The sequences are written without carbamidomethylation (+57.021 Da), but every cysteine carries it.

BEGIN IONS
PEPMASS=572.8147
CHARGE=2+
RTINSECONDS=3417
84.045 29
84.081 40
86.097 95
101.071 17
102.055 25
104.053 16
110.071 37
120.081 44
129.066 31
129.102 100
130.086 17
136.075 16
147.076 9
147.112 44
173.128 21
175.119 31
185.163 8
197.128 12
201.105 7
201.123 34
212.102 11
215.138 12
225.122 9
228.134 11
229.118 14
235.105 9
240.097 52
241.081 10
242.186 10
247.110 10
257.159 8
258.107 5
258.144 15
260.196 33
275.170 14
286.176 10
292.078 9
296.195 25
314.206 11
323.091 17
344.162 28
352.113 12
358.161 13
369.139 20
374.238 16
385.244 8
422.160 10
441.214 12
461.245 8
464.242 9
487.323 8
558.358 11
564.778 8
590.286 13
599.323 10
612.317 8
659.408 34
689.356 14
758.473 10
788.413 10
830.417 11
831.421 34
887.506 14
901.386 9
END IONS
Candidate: EQEVTALVQK (prob. 99%)
Modifications: none | Molecular formula: C49H85N13O18 | Mass error: +1.1 ppm | Intensity explained: 47% | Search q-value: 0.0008 | From protein: Ankycorbin (Rai14, Q9EP71) | Measured neutral mass: 1143.615 Da | Order taken from the database: E1-Q2
Labelled peaks: E-H2O immonium (84.045), K-NH3 immonium (84.081), L/I immonium (86.097), Q immonium (101.071), a1 (102.055), y1-H2O (129.102), y1-NH3 (130.086), y1 (147.112), b2-H2O (240.097), b2-NH3 (241.081), y2-H2O (257.159), b2 (258.107), y2-NH3 (258.144), y2 (275.170), internal-TAL (286.176), b3-H2O (369.139), y3 (374.238), internal-VTAL (385.244), y4 (487.323), y5 (558.358), y6 (659.408), y7 (758.473)

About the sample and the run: organism=Mus musculus. Protein digestion was performed with trypsin. Instrument = Q Exactive Plus.